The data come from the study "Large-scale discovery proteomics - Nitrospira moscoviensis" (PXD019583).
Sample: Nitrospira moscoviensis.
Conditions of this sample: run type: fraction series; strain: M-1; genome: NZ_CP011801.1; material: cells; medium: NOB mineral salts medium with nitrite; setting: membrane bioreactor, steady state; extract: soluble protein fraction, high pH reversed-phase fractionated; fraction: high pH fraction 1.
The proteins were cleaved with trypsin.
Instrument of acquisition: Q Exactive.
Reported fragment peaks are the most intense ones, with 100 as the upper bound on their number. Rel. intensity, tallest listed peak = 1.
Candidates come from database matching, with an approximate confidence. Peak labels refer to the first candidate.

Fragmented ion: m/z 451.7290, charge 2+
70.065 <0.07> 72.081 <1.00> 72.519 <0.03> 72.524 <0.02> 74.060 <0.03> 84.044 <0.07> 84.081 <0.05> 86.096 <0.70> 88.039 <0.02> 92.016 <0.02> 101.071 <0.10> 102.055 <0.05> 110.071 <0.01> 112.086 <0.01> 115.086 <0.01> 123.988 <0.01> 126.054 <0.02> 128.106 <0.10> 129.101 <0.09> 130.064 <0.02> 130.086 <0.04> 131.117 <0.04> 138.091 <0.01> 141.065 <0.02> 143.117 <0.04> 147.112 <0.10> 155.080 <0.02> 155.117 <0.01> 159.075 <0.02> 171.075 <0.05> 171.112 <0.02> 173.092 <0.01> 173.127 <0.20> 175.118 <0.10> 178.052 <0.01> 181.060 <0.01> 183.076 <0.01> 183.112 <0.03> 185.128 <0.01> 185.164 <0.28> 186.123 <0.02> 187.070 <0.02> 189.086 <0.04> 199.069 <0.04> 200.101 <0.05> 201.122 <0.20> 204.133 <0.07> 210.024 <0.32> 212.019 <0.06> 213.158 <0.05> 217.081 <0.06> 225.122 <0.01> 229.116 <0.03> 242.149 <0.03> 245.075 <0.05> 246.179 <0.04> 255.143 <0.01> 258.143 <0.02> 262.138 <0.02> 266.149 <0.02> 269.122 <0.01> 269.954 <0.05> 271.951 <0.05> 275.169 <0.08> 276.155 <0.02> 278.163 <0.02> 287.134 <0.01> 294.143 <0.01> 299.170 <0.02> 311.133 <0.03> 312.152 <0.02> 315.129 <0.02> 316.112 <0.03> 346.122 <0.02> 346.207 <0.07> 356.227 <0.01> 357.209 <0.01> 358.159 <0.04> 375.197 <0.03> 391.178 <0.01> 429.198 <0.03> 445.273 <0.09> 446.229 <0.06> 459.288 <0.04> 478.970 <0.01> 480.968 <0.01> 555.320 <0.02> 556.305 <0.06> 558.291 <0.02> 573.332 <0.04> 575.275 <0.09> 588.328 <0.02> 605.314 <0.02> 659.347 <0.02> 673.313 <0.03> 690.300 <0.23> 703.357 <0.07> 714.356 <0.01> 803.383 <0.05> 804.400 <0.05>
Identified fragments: 175.118 y_1, 375.197 y_3, 446.229 y_4, 575.275 y_5, 690.300 y_6, 803.383 y_7, 213.158 b_2, 287.134 y_2-NH3, 185.164 a_2, 201.122 internal LD-CO, 217.081 internal DE-CO, 229.116 internal LD, 245.075 internal DE, 316.112 internal DEA, 358.159 internal LDE, 429.198 internal LDEA, 72.081 immonium V, 84.044 immonium E-H2O, 86.096 immonium L/I, 88.039 immonium D, 102.055 immonium E, 112.086 immonium R-NH3
First choice: VLDEAAER, 0.99
Mods: none
Formula: C37H63N11O15
Share of listed intensity explained: 52%
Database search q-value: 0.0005
Species: Nitrospira moscoviensis
Observed mass: 901.443 Da
Order taken from the database: A6-E7